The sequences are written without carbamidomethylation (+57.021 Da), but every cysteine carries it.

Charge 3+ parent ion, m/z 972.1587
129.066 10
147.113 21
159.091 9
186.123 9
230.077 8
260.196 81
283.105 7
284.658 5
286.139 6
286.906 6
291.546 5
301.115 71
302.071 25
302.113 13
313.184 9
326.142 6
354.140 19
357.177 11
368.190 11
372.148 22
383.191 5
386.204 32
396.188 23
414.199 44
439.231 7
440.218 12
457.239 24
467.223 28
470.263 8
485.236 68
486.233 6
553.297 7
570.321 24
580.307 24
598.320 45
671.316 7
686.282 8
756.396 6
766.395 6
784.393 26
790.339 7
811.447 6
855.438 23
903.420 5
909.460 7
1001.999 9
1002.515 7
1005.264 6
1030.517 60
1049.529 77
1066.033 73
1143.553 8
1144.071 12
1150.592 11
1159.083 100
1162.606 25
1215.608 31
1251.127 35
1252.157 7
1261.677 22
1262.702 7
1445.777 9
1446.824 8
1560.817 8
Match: GAGDIALWAGNAADADAIVIPEREYDIK
Estimated probability: 99%
Competing matches: none in contention
Modifications: none; Formula: C129H200N34O43; Theoretical neutral mass: 2913.4509 Da; Intensity explained: 81%; Neutral mass: 2913.454 Da; Stretches of unproven order: G1-A2, G3-D4, N11-A12, A13-A15, A17-I18, P21-D26
Peak labels: b2 = 129.066, y1 = 147.113, imm(W) = 159.091, y2 = 260.196, b4-H2O = 283.105, internal GDI = 286.139, b4 = 301.115, internal AGDI = 357.177, internal NAAD = 372.148, a5 = 386.204, b5-H2O = 396.188, b5 = 414.199, a6 = 457.239, b6-H2O = 467.223, b6 = 485.236, a7 = 570.321, b7-H2O = 580.307, b7 = 598.320, b8-H2O = 766.395, b8 = 784.393, internal PEREYD = 790.339, b9 = 855.438, y16++ = 909.460, y18++ = 1001.999, y19++ = 1030.517, y8 = 1049.529, y20++ = 1066.033, y21++ = 1159.083, y9 = 1162.606, y22++ = 1215.608, y23++ = 1251.127, y10 = 1261.677, y12 = 1445.777, y13 = 1560.817

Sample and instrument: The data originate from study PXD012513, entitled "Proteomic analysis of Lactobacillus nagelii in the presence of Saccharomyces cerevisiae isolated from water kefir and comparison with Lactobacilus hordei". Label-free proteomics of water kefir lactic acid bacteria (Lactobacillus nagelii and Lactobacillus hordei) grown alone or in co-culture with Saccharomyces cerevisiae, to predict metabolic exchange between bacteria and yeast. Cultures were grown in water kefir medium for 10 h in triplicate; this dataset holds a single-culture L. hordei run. Sample details: organism: Liquorilactobacillus hordei; strain: TMW 1.1822; material: whole culture cells; treatment: none (single culture); time: 10 hour; medium: water kefir medium. Protease used: trypsin. The instrument in this experiment was Q Exactive HF; ions were fragmented by HCD.